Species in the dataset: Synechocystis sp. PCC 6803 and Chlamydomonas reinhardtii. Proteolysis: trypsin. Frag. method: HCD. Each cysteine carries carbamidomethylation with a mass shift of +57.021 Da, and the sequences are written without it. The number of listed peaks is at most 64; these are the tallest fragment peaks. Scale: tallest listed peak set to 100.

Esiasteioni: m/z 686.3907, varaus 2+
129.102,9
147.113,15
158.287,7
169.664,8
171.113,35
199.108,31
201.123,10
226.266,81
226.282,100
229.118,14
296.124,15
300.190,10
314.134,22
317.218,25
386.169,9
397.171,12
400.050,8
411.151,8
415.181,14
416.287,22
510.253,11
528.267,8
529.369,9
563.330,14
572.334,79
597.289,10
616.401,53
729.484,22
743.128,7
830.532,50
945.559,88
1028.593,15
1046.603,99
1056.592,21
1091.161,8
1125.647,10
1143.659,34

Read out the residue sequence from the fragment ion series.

The precursor's neutral mass is 1370.767 Da, given m/z 686.3907 and charge 2+.

y ladder, starting at 19.018 for water plus a proton, read from the C-terminus:
y1 147.113: +128.095 = K
y3 317.218: +170.105 = perhaps A + V, or G + L/I (order unknown)
y4 416.287: +99.069 = V
y5 529.369: +113.082 = L/I
y6 616.401: +87.032 = S
y7 729.484: +113.083 = L/I
y8 830.532: +101.048 = T
y9 945.559: +115.027 = D
y10 1046.603: +101.044 = T
y11 1143.659: +97.056 = P
Intact peptide (MH+) less the final y ion: 228.12 = perhaps D + L/I, or E + V (order unknown)

From these steps alone: [228.12 Da]PTDTLSLV[170.105 Da]K. Mass does not tell L from I, so L stands for either.

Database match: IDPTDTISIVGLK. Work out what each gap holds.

ID accounts for the 228.12 gap (calc. 228.111).
GL accounts for the 170.105 gap (calc. 170.106).
Its calculated mass is 1370.766 Da, and the precursor gives 1370.767.

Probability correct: 99%
Annotated peaks: 1046.603 (y10+) | 945.559 (y9+) | 572.334 (y11++) | 616.401 (y6+) | 830.532 (y8+) | 171.113 (internal-GL) | 1143.659 (y11+) | 199.108 (internal-PT) | 317.218 (y3+) | 729.484 (y7+) | 416.287 (y4+) | 314.134 (internal-DPT) | 296.124 (internal-DPT-H2O) | 147.113 (y1+) | 1028.593 (y10-H2O+) | 415.181 (internal-PTDT) | 563.330 (y11-H2O++) | 229.118 (b2+) | 201.123 (a2+) | 300.190 (y3-NH3+) | 1125.647 (y11-H2O+) | 129.102 (y1-H2O+) | 529.369 (y5+) | 528.267 (internal-PTDTI)